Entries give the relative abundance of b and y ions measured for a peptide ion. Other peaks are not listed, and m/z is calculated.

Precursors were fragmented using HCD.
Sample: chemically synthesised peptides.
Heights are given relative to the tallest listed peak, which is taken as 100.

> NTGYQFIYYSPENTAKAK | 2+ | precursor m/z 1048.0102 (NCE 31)
(216.098 : 60) "b2"
(273.119 : 33) "b3"
(346.245 : 8) "y3"
(417.282 : 7) "y4"
(436.183 : 20) "b4"
(518.330 : 9) "y5"
(564.241 : 7) "b5"
(632.373 : 8) "y6"
(711.310 : 18) "b6"
(824.394 : 7) "b7"
(858.468 : 58) "y8"
(945.500 : 64) "y9"
(1108.563 : 60) "y10"
(1237.552 : 5) "b10"
(1271.627 : 100) "y11"
(1384.711 : 35) "y12"
(1531.779 : 23) "y13"

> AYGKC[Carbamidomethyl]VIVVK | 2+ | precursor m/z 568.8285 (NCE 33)
(147.113 : 96) "y1"
(235.108 : 33) "b2"
(246.181 : 77) "y2"
(292.129 : 8) "b3"
(340.165 : 4) "b6 2+"
(345.250 : 33) "y3"
(359.220 : 1) "y6 2+"
(396.707 : 10) "b7 2+"
(420.224 : 6) "b4"
(423.267 : 20) "y7 2+"
(446.241 : 6) "b8 2+"
(451.778 : 78) "y8 2+"
(458.334 : 18) "y4"
(495.776 : 1) "b9 2+"
(533.310 : 75) "y9 2+"
(557.402 : 17) "y5"
(580.255 : 11) "b5"
(679.323 : 43) "b6"
(717.433 : 77) "y6"
(792.407 : 58) "b7"
(845.528 : 13) "y7"
(891.476 : 56) "b8"
(902.549 : 100) "y8"
(990.544 : 13) "b9"
(1065.613 : 4) "y9"

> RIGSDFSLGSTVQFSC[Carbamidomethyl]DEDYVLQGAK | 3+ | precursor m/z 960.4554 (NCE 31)
(147.113 : 49) "y1"
(275.171 : 94) "y3"
(403.230 : 45) "y4"
(467.243 : 47) "b9 2+"
(516.314 : 100) "y5"
(529.273 : 24) "b5"
(615.382 : 34) "y6"
(676.341 : 19) "b6"
(763.373 : 63) "b7"
(778.446 : 48) "y7"
(876.457 : 72) "b8"
(893.473 : 30) "y8"
(933.479 : 51) "b9"
(1020.511 : 39) "b10"
(1022.515 : 36) "y9"
(1102.512 : 22) "y20 2+"
(1121.559 : 54) "b11"
(1137.542 : 39) "y10"
(1220.627 : 79) "b12"
(1297.573 : 46) "y11"
(1348.686 : 48) "b13"
(1384.605 : 97) "y12"
(1531.673 : 45) "y13"

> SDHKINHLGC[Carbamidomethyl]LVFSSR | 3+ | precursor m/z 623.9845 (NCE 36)
(175.119 : 16) "y1"
(203.066 : 2) "b2"
(262.151 : 2) "y2"
(340.125 : 16) "b3"
(349.183 : 9) "y3"
(416.707 : 14) "b7 2+"
(468.220 : 6) "b4"
(473.249 : 8) "b8 2+"
(496.251 : 33) "y4"
(501.759 : 2) "b9 2+"
(581.304 : 5) "b5"
(581.775 : 3) "b10 2+"
(588.303 : 6) "y10 2+"
(595.320 : 35) "y5"
(638.317 : 2) "b11 2+"
(645.325 : 5) "y11 2+"
(695.347 : 2) "b6"
(701.867 : 2) "y12 2+"
(708.404 : 20) "y6"
(765.914 : 9) "y13 2+"
(832.406 : 7) "b7"
(834.444 : 2) "y14 2+"
(868.435 : 17) "y7"
(925.456 : 100) "y8"
(1038.540 : 23) "y9"
(1175.599 : 2) "y10"

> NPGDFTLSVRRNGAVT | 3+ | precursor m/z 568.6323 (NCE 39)
(120.066 : 51) "y1"
(212.103 : 13) "b2"
(219.134 : 6) "y2"
(436.757 : 5) "y8 2+"
(461.235 : 3) "y5"
(480.273 : 12) "y9 2+"
(536.815 : 37) "y10 2+"
(587.339 : 100) "y11 2+"
(617.337 : 5) "y6"
(660.873 : 82) "y12 2+"
(679.352 : 5) "b12 2+"
(718.386 : 34) "y13 2+"
(746.897 : 98) "y14 2+"
(795.423 : 12) "y15 2+"

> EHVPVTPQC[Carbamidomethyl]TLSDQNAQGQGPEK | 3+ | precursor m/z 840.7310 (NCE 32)
(147.113 : 8) "y1"
(267.109 : 49) "b2"
(366.177 : 100) "b3"
(373.208 : 16) "y3"
(430.230 : 48) "y4"
(444.732 : 9) "b8 2+"
(524.748 : 4) "b9 2+"
(558.288 : 7) "y5"
(562.298 : 13) "b5"
(615.310 : 51) "y6"
(663.346 : 41) "b6"
(743.368 : 23) "y7"
(814.405 : 29) "y8"
(888.457 : 14) "b8"
(928.448 : 25) "y9"
(929.423 : 20) "y17 2+"
(979.947 : 4) "y18 2+"
(1048.488 : 5) "b9"
(1056.507 : 13) "y10"
(1149.536 : 9) "b10"
(1171.534 : 19) "y11"
(1258.566 : 43) "y12"
(1262.620 : 5) "b11"
(1371.650 : 8) "y13"
(1472.698 : 5) "y14"
(1632.728 : 4) "y15"

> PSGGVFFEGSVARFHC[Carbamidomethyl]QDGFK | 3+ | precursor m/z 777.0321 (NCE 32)
(147.113 : 35) "y1"
(185.092 : 36) "b2"
(294.181 : 10) "y2"
(299.135 : 35) "b4"
(351.203 : 48) "y3"
(398.203 : 17) "b5"
(545.272 : 12) "b6"
(754.857 : 32) "y13 2+"
(819.378 : 35) "y14 2+"
(892.912 : 46) "y15 2+"
(966.446 : 100) "y16 2+"
(1044.491 : 15) "y18 2+"
(1073.002 : 62) "y19 2+"
(1116.518 : 75) "y20 2+"

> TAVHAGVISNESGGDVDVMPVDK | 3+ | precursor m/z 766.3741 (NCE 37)
(147.113 : 5) "y1"
(173.092 : 6) "b2"
(262.140 : 35) "y2"
(272.160 : 1) "b3"
(318.677 : 1) "b7 2+"
(361.208 : 8) "y3"
(375.219 : 1) "b8 2+"
(409.219 : 15) "b4"
(418.735 : 1) "b9 2+"
(458.261 : 100) "y4"
(475.756 : 1) "b10 2+"
(480.257 : 16) "b5"
(537.278 : 22) "b6"
(540.278 : 3) "b11 2+"
(566.271 : 1) "y11 2+"
(589.301 : 27) "y5"
(636.346 : 48) "b7"
(688.370 : 10) "y6"
(749.430 : 23) "b8"
(803.397 : 20) "y7"
(836.462 : 7) "b9"
(902.465 : 7) "y8"
(950.505 : 9) "b10"
(1017.492 : 3) "y9"
(1018.491 : 1) "b21 2+"
(1074.514 : 4) "y10"
(1079.548 : 6) "b11"
(1131.535 : 8) "y11"
(1166.580 : 2) "b12"
(1218.567 : 5) "y12"
(1280.623 : 1) "b14"
(1347.610 : 1) "y13"
(1395.650 : 2) "b15"
(1609.745 : 1) "b17"

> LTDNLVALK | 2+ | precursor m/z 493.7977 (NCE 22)
(147.113 : 12) "y1"
(215.139 : 49) "b2"
(260.197 : 6) "y2"
(330.166 : 3) "b3"
(331.234 : 15) "y3"
(386.732 : 1) "y7 2+"
(430.302 : 12) "y4"
(437.256 : 10) "y8 2+"
(444.209 : 3) "b4"
(543.386 : 5) "y5"
(557.293 : 3) "b5"
(656.361 : 3) "b6"
(657.429 : 11) "y6"
(727.398 : 3) "b7"
(772.456 : 100) "y7"
(840.483 : 3) "b8"
(873.504 : 53) "y8"

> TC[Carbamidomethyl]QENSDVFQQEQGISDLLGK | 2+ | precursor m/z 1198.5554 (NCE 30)
(147.113 : 11) "y1"
(204.134 : 78) "y2"
(262.086 : 50) "b2"
(317.218 : 55) "y3"
(390.144 : 36) "b3"
(430.302 : 33) "y4"
(519.187 : 37) "b4"
(545.329 : 25) "y5"
(632.361 : 100) "y6"
(633.230 : 11) "b5"
(720.262 : 11) "b6"
(745.445 : 13) "y7"
(802.467 : 60) "y8"
(835.289 : 22) "b7"
(930.525 : 24) "y9"
(934.357 : 17) "b8"
(1059.568 : 35) "y10"
(1068.016 : 1) "y19 2+"
(1081.426 : 8) "b9"
(1187.627 : 29) "y11"
(1209.484 : 5) "b10"
(1315.685 : 26) "y12"
(1337.543 : 3) "b11"
(1462.754 : 61) "y13"
(1466.585 : 3) "b12"
(1561.822 : 14) "y14"
(1594.644 : 1) "b13"
(1676.849 : 9) "y15"
(1763.881 : 9) "y16"
(1877.924 : 6) "y17"